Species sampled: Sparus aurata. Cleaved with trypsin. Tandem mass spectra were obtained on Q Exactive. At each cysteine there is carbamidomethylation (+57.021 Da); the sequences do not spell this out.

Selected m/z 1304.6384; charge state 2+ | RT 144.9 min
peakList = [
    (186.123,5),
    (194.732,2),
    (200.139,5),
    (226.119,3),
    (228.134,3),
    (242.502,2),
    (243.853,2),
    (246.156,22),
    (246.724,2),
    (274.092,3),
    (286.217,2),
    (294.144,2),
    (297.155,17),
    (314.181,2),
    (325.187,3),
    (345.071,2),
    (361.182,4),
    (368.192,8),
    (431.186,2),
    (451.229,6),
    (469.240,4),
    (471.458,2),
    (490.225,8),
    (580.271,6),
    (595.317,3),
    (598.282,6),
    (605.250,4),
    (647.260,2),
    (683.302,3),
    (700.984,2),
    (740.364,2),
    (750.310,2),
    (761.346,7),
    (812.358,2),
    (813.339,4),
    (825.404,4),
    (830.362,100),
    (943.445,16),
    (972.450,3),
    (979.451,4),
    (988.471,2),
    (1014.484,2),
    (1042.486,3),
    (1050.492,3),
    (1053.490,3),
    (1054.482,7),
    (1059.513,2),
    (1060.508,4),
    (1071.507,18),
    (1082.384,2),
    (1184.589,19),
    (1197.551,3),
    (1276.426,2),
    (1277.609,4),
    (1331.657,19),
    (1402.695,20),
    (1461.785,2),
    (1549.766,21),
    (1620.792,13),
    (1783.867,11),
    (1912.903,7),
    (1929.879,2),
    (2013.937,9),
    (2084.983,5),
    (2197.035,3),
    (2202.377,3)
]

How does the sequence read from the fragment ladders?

Precursor record: m/z 1304.6384 | charge 2+ | neutral mass 2607.262 Da.

y series | from C-terminus | start H2O + H+ (19.018):
y2 246.156: +227.138 = tentatively A + R, or L/I + N, or Q + V, order unknown
y3 361.182: +115.026 = D
y4 490.225: +129.043 = E
y5 605.250: +115.025 = D
y7 830.362: +225.112 = tentatively P + Q, order unknown
y8 943.445: +113.083 = L/I
y9 1071.507: +128.062 = Q
y10 1184.589: +113.082 = L/I
y11 1331.657: +147.068 = F
y12 1402.695: +71.038 = A
y13 1549.766: +147.071 = F
y14 1620.792: +71.026 = A
y15 1783.867: +163.075 = Y
y16 1912.903: +129.036 = E
y17 2013.937: +101.034 = T
y18 2084.983: +71.046 = A
Last y ion to whole peptide (MH+): 523.29 = residues not identified by this step

Start at 1.007 (a proton) and follow the b series from the N-terminus:
b2 228.134: +227.127 = tentatively A + R, or L/I + N, or Q + V, order unknown
b3 325.187: +97.053 = P
b ion 595.317: +270.130 = tentatively N + R, order unknown
b ion 825.404: +230.087 = tentatively E + T, order unknown
b ion 988.471: +163.067 = Y
b ion 1059.513: +71.042 = A
b ion 1277.609: +218.096 = tentatively A + F, order unknown

Across the two ladders, b 325.187 to the complement of y 2084.983: 199.11 = tentatively A + Q, order unknown

These steps get as far as {227.127}P{199.11}ATEYAFAFLQL{225.112}DED{227.138}, leaving the gaps open. Mass does not tell L from I, so L stands for either.

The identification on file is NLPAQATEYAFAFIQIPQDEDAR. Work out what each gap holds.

NL accounts for the 227.127 gap (calc. 227.127).
AQ accounts for the 199.11 gap (calc. 199.096).
PQ accounts for the 225.112 gap (calc. 225.111).
AR accounts for the 227.138 gap (calc. 227.138).
Its calculated mass is 2607.261 Da, and the precursor gives 2607.262.

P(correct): 0.99
Explained peaks: a(2) (200.139), internal PQ (226.119), b(2) (228.134), y(2) (246.156), internal PAQ (297.155), b(3) (325.187), y(3) (361.182), internal PAQA (368.192), internal PAQAT (469.240), y(4) (490.225), b(6) (595.317), internal PAQATE (598.282), y(5) (605.250), y(7)-H2O (812.358), y(7)-NH3 (813.339), b(8) (825.404), y(7) (830.362), y(8) (943.445), b(9) (988.471), b(10)-NH3 (1042.486), y(9)-H2O (1053.490), y(9)-NH3 (1054.482), b(10) (1059.513), y(9) (1071.507), y(10) (1184.589), b(12) (1277.609), y(11) (1331.657), y(12) (1402.695), y(13) (1549.766), y(14) (1620.792), y(15) (1783.867), y(16) (1912.903), y(17) (2013.937), y(18) (2084.983)